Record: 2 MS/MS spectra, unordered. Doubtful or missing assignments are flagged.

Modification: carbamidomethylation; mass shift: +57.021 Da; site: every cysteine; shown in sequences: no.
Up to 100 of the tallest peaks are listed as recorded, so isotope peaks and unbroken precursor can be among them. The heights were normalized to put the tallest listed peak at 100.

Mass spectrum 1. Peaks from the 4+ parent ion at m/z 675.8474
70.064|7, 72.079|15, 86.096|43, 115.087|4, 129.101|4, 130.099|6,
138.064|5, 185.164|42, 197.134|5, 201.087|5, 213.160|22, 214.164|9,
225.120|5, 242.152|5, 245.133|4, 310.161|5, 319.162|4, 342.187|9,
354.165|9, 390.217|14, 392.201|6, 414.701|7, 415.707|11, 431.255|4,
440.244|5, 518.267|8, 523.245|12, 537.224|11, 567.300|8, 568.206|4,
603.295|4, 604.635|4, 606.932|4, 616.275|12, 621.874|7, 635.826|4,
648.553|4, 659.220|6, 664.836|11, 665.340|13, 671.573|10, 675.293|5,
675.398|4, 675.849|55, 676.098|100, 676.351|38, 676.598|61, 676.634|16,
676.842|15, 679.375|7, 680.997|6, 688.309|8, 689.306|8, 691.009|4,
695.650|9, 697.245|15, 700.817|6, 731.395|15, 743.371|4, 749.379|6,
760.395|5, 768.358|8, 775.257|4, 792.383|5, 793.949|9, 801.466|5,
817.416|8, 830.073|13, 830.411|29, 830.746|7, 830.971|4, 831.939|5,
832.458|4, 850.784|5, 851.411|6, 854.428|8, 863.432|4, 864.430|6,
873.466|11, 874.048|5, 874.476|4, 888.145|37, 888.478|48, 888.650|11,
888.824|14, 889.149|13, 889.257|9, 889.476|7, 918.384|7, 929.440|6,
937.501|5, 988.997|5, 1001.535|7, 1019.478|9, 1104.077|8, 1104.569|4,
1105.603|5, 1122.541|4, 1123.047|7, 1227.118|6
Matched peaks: no assignments
Call: unidentified

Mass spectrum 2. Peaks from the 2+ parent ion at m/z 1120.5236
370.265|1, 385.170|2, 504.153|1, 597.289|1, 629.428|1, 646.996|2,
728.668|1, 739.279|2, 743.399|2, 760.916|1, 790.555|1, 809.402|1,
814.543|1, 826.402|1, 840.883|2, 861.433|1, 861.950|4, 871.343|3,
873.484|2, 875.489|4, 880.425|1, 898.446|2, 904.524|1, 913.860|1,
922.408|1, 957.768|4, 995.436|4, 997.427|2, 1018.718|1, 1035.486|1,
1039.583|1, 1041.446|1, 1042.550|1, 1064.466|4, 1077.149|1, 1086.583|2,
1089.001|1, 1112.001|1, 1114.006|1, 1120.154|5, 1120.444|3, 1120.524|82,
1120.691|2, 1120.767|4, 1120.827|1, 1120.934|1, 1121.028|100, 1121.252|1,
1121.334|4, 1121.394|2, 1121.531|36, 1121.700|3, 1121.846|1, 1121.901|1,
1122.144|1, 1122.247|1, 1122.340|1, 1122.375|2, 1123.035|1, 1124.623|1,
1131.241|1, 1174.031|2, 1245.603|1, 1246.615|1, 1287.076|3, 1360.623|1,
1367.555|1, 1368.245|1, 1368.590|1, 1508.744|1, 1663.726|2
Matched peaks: 873.484 is y7, 1245.603 is y10, 1360.623 is y11, 1035.486 is y17^2+, 880.425 is b8, 995.436 is b9, 1367.555 is b12, 743.399 is y6-17, 1112.001 is parent-17^2+, 1120.524 is parent^2+, 1246.615 is y10 isotope
Call: IGNIYAPEDCPDLCVNIVR with a sodium ion in place of a proton (+21.982 Da); the site is not settled [low]

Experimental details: The peptides come from proteins digested with trypsin. How were the ions fragmented? By CID.